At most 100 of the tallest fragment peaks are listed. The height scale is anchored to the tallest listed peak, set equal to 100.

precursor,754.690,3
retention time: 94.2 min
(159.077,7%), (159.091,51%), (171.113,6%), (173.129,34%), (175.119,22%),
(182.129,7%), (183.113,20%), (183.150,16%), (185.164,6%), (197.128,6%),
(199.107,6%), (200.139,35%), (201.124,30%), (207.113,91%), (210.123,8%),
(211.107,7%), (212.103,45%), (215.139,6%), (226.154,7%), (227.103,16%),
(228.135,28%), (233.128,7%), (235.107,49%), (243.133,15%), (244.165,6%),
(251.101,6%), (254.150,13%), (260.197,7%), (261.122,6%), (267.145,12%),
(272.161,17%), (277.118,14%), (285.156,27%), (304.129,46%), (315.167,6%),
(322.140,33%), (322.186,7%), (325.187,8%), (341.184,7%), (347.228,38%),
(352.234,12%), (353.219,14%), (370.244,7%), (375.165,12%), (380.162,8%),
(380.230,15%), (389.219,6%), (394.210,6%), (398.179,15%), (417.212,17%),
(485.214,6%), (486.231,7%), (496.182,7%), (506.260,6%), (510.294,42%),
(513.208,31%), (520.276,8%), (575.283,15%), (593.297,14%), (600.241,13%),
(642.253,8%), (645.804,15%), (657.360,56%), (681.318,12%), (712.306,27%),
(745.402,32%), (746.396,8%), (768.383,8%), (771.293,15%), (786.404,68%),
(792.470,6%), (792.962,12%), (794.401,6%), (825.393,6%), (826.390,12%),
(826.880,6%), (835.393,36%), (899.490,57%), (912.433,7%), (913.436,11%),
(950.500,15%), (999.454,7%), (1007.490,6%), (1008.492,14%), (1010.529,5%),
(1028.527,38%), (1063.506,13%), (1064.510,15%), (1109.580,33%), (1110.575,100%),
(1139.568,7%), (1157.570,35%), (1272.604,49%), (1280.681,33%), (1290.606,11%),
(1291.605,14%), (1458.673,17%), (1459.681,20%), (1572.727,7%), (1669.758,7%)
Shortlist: {"AYSIASPNWDEELEFYSIK": "99%"}
Modifications: none | Chemical formula: C105H148N22O34 | Explained intensity: 58% | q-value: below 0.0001 | Organism: Paracoccus denitrificans | Neutral mass: 2261.048 Da | Order taken from the database: A1-Y2, I4-A5, I18-K19
Identified fragments:
int AS	159.077
W immonium	159.091
int SI-CO	173.129
int SI-H2O	183.113
int SI	201.124
a2	207.113
int PN	212.103
int EL-CO	215.139
b2	235.107
int EL	243.133
int YS	251.101
int SIA-H2O	254.150
y2	260.197
int SIA	272.161
int EF	277.118
b3-H2O	304.129
b3	322.140
y3	347.228
b4-H2O	417.212
int SPNW	485.214
b5	506.260
y4	510.294
int PNWD	513.208
b6-H2O	575.283
b6	593.297
int PNWDE	642.253
y5	657.360
y6-H2O	768.383
int PNWDEE	771.293
y6	786.404
y13-H2O^2	826.390
y13-NH3^2	826.880
y13^2	835.393
y7	899.490
y8-H2O	1010.529
y8	1028.527
y9-H2O	1139.568
y9	1157.570
y10	1272.604
y11	1458.673
y11 M+1	1459.681
y12	1572.727
y13	1669.758

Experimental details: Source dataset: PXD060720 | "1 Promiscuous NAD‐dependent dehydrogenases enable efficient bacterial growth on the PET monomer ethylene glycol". Source organism: Paracoccus denitrificans SD1. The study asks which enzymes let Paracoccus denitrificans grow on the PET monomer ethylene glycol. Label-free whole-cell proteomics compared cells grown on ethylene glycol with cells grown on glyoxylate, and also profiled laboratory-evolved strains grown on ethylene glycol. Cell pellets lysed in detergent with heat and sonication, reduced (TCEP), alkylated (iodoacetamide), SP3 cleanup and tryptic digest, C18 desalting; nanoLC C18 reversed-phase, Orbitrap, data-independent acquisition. Sample conditions: material: cells. enzyme=trypsin. Acquisition details: instrument Orbitrap Exploris 480, fragmentation HCD.